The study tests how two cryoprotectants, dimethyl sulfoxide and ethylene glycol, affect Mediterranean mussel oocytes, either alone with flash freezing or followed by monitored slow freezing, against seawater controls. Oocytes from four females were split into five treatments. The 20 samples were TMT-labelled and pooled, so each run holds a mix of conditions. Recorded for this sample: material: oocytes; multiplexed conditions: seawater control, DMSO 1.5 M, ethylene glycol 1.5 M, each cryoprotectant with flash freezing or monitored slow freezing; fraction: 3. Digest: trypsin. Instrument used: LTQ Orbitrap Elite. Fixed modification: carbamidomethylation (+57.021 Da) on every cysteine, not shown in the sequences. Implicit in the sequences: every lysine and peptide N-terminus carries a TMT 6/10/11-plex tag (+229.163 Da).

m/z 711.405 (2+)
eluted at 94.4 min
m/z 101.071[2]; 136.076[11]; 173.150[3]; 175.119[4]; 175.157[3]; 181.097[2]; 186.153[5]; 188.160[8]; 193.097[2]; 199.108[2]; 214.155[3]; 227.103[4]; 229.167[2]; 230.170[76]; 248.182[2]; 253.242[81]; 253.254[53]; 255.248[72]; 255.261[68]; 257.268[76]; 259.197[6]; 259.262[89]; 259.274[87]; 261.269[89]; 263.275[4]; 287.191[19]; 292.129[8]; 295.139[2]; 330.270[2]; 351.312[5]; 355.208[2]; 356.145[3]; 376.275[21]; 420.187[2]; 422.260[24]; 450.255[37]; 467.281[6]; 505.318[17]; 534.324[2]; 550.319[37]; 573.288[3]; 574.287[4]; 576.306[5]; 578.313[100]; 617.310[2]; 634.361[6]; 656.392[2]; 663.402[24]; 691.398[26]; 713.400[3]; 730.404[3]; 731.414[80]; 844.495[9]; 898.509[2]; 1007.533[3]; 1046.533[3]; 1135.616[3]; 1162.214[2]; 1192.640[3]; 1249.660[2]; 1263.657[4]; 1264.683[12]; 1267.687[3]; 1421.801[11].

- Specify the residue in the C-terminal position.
  Lysine, symbol K.

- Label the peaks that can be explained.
  imm Q = 101.071; imm Y = 136.076; whole tag = 230.170; a1 = 259.197; b1 = 287.191; PEE internal = 356.145; y1 = 376.275; a2 = 422.260; b2 = 450.255; y2 = 505.318; a3 = 550.319; b3 = 578.313; y3 = 634.361; a4 = 663.402; b4 = 691.398; y4-H2O = 713.400; y4 = 731.414; y5 = 844.495; b7 = 1046.533; y7 = 1135.616; parent = 1421.801

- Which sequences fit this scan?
  1. GYQIPEEK: 0.99

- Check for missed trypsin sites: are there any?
  No missed sites.

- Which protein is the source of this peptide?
  Oxaloacetate tautomerase FAHD1, mitochondrial (MGAL_10B071490, A0A8B6D5D2), residues 78 to 85.

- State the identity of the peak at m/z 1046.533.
  m/z 1046.533 corresponds to b7, i.e. the first 7 residues (GYQIPEE), charge 1+.

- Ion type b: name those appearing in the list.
  b1, b2, b3, b4 and b7.